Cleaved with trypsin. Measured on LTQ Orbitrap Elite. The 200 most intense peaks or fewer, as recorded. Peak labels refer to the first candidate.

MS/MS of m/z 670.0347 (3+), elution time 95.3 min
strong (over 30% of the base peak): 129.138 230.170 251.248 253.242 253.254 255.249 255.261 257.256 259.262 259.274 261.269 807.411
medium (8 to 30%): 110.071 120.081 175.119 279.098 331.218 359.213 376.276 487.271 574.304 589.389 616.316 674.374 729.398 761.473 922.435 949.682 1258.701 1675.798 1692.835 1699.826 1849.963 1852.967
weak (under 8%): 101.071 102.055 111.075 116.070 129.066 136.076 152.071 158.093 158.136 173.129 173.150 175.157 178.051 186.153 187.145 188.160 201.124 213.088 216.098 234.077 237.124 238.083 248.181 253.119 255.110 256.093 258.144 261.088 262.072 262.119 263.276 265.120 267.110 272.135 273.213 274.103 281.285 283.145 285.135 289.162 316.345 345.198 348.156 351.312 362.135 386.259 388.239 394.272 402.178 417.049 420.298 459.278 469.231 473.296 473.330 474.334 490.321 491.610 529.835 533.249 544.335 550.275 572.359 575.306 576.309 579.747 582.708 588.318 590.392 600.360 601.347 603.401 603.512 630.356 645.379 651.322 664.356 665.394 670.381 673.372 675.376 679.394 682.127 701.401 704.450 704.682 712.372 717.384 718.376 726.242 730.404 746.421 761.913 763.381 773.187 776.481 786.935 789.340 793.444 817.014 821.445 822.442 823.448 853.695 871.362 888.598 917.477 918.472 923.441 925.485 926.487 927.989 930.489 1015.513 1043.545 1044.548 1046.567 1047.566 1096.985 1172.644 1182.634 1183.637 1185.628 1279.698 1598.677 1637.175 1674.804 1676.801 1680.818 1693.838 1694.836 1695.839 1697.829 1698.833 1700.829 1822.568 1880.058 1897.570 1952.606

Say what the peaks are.
175.12 y(1)
289.16 y(2)
550.28 y(4)
651.32 y(5)
807.41 y(7)
922.44 y(8)
1279.70 y(9)
359.21 b(1)
487.27 b(2)
616.32 b(3)
729.40 b(4)
601.35 b(6) 2+
1258.70 b(7)
679.39 b(8) 2+
786.94 b(10) 2+
158.09 y(1)-NH3
272.14 y(2)-NH3
533.25 y(4)-NH3
712.37 b(4)-NH3
331.22 a(1)
459.28 a(2)
588.32 a(3)
701.40 a(4)
664.36 precursor-NH3 3+
101.07 imm(Q)
102.06 imm(E)
120.08 imm(F)
230.17 tag ion
129.14 reporter ion
730.40 b(4) iso1
923.44 y(8) iso1

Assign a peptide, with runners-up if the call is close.
  (tmt)-EQELK(tmt)DGVTNFNR	99%

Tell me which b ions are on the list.
b1, b2, b3, b4, b6, b7, b8 and b10.

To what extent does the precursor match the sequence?
We calculate m/z 670.0336, so the error is +1.6 ppm.